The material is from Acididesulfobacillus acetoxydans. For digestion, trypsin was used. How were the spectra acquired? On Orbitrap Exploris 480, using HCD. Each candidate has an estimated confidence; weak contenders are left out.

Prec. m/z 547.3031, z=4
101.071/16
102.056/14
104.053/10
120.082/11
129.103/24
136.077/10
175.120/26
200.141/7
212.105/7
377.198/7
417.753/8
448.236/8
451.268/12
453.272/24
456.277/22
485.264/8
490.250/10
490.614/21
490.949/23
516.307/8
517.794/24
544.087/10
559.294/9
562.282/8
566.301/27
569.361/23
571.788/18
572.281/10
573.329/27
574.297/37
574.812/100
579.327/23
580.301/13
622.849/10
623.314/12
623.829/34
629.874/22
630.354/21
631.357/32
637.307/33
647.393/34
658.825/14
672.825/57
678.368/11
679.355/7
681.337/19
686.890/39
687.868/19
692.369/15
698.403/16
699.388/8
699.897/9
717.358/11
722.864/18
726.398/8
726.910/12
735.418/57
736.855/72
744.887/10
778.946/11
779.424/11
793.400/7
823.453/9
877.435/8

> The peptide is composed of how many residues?
Number of residues: 19.

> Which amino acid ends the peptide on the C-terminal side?
That is arginine (R).

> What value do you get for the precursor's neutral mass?
With 1.00728 as the proton mass, (m/z − 1.00728) × 4 = 2185.183 Da.

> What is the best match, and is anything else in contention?
AKIDMASPNLNLRDPVLYR
Probability correct: 0.99

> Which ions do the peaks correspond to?
104.053 (M immonium), 136.077 (Y immonium), 175.120 (y1), 200.141 (b2), 451.268 (y3), 490.614 (y12 3+), 490.949 (y12 3+ isotope), 516.307 (y8 2+), 559.294 (b5), 573.329 (y9 2+), 629.874 (y10 2+), 647.393 (y5), 686.890 (y11 2+), 717.358 (b7), 726.910 (y12-NH3 2+), 735.418 (y12 2+), 778.946 (y13 2+)
Likely co-fragmented peptide: RWLLENQVNRPAFNAMAR, 4+, precursor 547.29. Ions: 377.198 (y3), 448.236 (y4), 456.277 (b3), 562.282 (y5), 569.361 (b4), 698.403 (b5), 877.435 (y8)